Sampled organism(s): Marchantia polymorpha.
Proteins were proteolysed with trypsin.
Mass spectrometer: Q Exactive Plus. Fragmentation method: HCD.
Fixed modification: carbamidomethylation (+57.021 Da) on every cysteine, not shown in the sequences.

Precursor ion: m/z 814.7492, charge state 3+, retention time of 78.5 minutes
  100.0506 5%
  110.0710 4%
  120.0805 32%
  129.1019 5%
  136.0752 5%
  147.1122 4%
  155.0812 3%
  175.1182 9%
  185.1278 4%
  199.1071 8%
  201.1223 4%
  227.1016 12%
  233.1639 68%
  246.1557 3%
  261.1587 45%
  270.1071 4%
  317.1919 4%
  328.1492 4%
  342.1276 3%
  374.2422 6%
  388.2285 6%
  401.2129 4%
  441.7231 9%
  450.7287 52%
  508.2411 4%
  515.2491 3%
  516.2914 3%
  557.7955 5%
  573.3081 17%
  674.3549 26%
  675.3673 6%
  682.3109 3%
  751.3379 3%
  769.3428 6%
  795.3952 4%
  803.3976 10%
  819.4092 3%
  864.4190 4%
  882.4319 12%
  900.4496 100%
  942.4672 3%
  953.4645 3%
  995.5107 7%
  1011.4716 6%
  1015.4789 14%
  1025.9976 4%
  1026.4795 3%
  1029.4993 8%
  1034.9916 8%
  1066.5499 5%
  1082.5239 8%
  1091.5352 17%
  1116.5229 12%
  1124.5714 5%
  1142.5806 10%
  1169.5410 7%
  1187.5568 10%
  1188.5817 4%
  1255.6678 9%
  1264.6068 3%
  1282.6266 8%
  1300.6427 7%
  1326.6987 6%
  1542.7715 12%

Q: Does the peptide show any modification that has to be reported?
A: None.

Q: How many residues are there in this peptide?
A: 24 residues.

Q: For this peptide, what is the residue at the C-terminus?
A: Arginine, i.e. R.

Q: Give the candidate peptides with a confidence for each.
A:
  FILSASADHSILATDPETGQAAAR - 0.99

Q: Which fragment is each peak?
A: 110.0710 [imm H]; 120.0805 [imm F]; 175.1182 [y(1)]; 185.1278 [int LA]; 199.1071 [int PE-CO]; 201.1223 [int LS]; 227.1016 [int PE]; 233.1639 [a(2)]; 246.1557 [y(2)]; 261.1587 [b(2)]; 317.1919 [y(3)]; 328.1492 [int PET]; 342.1276 [int DPE]; 374.2422 [b(3)]; 388.2285 [y(4)]; 441.7231 [y(9)-H2O^2]; 450.7287 [y(9)^2]; 508.2411 [y(10)^2]; 515.2491 [b(10)^2]; 516.2914 [y(5)]; 573.3081 [y(6)]; 674.3549 [y(7)]; 803.3976 [y(8)]; 819.4092 [y(16)^2]; 882.4319 [y(9)-H2O]; 900.4496 [y(9)]; 942.4672 [b(9)]; 1015.4789 [y(10)]; 1025.9976 [y(21)-H2O^2]; 1026.4795 [y(21)-NH3^2]; 1029.4993 [b(10)]; 1034.9916 [y(21)^2]; 1082.5239 [y(22)-H2O^2]; 1091.5352 [y(22)^2]; 1116.5229 [y(11)]; 1124.5714 [b(11)-H2O]; 1142.5806 [b(11)]; 1169.5410 [y(12)-H2O]; 1187.5568 [y(12)]; 1255.6678 [b(12)]; 1282.6266 [y(13)-H2O]; 1300.6427 [y(13)]; 1326.6987 [b(13)]; 1542.7715 [b(15)]

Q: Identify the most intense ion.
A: At m/z 900.4496: y(9), corresponding to the last 9 residues (PETGQAAAR), charge 1+.

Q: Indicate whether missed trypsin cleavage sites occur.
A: Missed sites: 0.